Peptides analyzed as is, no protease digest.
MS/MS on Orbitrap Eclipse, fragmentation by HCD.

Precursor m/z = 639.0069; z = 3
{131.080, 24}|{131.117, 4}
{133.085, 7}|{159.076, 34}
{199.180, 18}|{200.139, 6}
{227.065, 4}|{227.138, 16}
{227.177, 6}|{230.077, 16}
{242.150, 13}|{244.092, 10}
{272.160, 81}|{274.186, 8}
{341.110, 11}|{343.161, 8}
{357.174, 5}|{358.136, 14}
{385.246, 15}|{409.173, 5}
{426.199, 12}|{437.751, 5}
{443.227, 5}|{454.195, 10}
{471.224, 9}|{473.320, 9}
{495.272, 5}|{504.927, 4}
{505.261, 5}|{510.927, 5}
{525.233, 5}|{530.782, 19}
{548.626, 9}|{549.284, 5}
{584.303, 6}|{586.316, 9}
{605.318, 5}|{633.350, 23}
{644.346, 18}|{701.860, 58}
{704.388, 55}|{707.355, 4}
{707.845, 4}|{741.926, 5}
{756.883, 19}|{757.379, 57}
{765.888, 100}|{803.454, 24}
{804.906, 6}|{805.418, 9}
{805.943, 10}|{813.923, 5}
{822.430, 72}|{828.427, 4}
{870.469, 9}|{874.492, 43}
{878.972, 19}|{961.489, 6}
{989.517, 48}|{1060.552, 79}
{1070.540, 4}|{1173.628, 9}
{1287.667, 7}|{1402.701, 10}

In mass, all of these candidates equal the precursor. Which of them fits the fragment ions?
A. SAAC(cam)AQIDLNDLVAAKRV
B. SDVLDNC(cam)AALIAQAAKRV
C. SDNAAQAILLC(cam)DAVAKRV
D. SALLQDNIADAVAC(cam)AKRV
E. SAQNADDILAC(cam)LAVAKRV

D - SALLQDNIADAVAC(cam)AKRV. The number of matched b and y ions is 4 for A, 2 for B, 2 for C, 21 for D and 4 for E.

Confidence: very strong, 99%
Marked peaks:
274.19 y2
473.32 y4
633.35 y5
704.39 y6
803.45 y7
874.49 y8
437.75 y8^2
989.52 y9
1060.55 y10
530.78 y10^2
1173.63 y11
1287.67 y12
644.35 y12^2
1402.70 y13
701.86 y13^2
765.89 y14^2
822.43 y15^2
548.63 y15^3
878.97 y16^2
586.32 y16^3
159.08 b2
272.16 b3
385.25 b4
756.88 y14-H2O^2
757.38 y14-NH3^2
813.92 y15-NH3^2
870.47 y16-NH3^2
131.08 a2
199.18 LL-CO internal
200.14 AK internal
227.18 LL internal
230.08 DN internal
242.15 LQ internal
244.09 QD internal
343.16 DNI internal
357.17 LQD internal
358.14 QDN internal